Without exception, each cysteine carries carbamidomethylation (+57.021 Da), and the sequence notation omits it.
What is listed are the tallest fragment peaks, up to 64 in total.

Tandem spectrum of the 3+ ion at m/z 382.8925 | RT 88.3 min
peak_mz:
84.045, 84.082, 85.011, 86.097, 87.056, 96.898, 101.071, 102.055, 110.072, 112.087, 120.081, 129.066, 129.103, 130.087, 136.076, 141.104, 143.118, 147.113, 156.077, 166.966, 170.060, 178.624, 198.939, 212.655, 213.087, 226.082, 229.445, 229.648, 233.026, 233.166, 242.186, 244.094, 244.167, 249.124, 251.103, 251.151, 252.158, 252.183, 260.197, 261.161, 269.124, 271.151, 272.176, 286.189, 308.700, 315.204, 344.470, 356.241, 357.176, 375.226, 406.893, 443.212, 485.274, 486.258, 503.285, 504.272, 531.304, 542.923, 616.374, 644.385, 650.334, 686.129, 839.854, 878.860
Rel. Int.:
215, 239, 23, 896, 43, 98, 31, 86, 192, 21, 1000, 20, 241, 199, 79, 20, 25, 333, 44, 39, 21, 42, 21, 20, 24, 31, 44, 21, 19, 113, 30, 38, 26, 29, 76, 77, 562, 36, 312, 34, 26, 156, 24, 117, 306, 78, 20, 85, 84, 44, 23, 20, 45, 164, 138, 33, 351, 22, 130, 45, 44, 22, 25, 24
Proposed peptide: GGRIFLQDIK (99%)
PTMs: none
Elemental formula: C52H87N15O14
Error: -0.0 ppm
Bonds covered: 6 of 9
Neutral mass: 1145.656 Da
What each peak is:
immonium Q-NH3 84.045
immonium K-NH3 84.082
immonium L/I 86.097
a2 87.056
immonium Q 101.071
immonium R-NH3 112.087
immonium F 120.081
y1-H2O 129.103
y1-NH3 130.087
y1 147.113
internal IF-CO 233.166
y2-H2O 242.186
internal QD 244.094
y2 260.197
internal IF 261.161
b3 271.151
internal LQD 357.176
y3 375.226
y4-H2O 485.274
y4-NH3 486.258
y4 503.285
b5 531.304
y5 616.374
b6 644.385

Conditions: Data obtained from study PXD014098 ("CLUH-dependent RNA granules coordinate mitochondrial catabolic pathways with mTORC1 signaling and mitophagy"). The sample derives from Mus musculus. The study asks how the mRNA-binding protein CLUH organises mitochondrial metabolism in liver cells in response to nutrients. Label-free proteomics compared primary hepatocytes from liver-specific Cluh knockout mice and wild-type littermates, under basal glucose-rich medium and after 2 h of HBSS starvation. Sample details: material: primary hepatocytes; genotype: liver-specific Cluh knockout. Cleavage enzyme: trypsin. Instrument: Q Exactive, HCD.